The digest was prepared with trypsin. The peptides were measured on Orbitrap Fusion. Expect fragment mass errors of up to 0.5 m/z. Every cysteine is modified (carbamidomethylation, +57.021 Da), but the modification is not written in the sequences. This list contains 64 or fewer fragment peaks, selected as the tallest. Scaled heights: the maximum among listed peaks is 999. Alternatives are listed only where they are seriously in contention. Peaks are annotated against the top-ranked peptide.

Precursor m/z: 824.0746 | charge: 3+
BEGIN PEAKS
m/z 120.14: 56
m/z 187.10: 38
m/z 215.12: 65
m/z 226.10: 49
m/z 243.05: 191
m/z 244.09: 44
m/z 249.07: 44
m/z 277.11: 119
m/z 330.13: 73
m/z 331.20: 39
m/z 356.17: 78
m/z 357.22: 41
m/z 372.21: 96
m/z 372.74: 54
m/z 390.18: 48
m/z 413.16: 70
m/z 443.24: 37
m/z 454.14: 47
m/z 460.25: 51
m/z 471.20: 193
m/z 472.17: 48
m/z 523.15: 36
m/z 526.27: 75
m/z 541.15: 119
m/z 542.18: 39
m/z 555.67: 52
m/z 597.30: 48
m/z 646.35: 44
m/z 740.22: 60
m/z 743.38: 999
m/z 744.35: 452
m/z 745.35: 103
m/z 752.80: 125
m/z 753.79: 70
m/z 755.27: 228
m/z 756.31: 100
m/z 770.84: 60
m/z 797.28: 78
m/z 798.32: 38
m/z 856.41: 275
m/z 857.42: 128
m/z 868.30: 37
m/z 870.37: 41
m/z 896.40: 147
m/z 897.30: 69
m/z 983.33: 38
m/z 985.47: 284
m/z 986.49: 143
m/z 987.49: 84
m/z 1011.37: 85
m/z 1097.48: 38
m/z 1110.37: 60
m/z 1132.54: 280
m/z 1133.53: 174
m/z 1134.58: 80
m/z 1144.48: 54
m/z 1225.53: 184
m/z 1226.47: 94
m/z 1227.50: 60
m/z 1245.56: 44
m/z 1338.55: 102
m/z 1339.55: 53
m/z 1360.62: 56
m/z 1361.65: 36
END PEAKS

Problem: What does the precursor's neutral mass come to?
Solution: Multiplying (m/z − 1.00728) by 3 gives a neutral mass of 2469.202 Da.

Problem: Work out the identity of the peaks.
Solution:
y7 743.38
y7 isotope 744.35
y9 985.47
y10 1132.54
y8 856.41
b4 471.20
b2 243.05
b12 1225.53
y10 isotope 1133.53
b9 896.40
y9 isotope 986.49
y8 isotope 857.42
b13 1338.55
y7++ 372.21
b12 isotope 1226.47
b10 1011.37
b8 797.28
b3 356.17
b9 isotope 897.30
a2 215.12
b7 740.22
b11 1110.37
imm. F 120.14
y12 1360.62
b13 isotope 1339.55
b11++ 555.67
y4 460.25
b2-NH3 226.10
b4 isotope 472.17
b4-NH3 454.14
y11 1245.56
y6 646.35
b8 isotope 798.32
y12 isotope 1361.65

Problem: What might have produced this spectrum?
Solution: NQIDPGDGVDVDLFELPADELAK
Reliability: 0.99

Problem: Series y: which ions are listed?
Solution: y4, y6, y7, y8, y9, y10, y11 and y12.

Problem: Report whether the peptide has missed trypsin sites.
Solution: No site was missed.